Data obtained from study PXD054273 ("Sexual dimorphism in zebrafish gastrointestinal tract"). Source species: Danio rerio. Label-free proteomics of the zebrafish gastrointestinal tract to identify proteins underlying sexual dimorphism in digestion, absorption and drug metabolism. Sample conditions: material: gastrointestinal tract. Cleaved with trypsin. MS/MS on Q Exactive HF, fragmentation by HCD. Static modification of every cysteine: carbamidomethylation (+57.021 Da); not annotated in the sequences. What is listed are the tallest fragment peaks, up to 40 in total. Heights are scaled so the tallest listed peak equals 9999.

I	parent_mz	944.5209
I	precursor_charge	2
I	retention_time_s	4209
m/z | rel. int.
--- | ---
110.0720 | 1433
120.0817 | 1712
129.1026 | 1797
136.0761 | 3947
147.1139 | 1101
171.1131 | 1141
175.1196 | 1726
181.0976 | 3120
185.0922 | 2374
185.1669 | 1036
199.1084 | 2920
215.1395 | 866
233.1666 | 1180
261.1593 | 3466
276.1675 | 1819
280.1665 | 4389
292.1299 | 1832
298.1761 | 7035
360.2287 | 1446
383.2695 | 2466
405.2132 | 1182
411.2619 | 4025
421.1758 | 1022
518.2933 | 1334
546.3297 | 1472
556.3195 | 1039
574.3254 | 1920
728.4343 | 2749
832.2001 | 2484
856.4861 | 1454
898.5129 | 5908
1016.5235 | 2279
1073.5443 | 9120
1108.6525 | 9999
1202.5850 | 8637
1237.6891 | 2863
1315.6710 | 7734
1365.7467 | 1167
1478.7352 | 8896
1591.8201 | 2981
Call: FLVYQEPIPTGQLVQR
Confidence in the match: 90%
Formula: C88H138N22O24; Calculated mass: 1887.0254 Da; Precursor error: +1.0 ppm; Explained intensity: 28%; Backbone bonds with an ion: 7 of 15; Order taken from the database: F1-L2, P7-I8, P9-Q15
Matched peaks: y(10)+ 1108.6525; y(8)+ 898.5129; imm(Y) 136.0761; b(2)+ 261.1593; y(11)+ 1237.6891; y(1)+ 175.1196; imm(F) 120.0817; b(3)+ 360.2287; a(2)+ 233.1666; y(12)+ 1365.7467; int. YQE 421.1758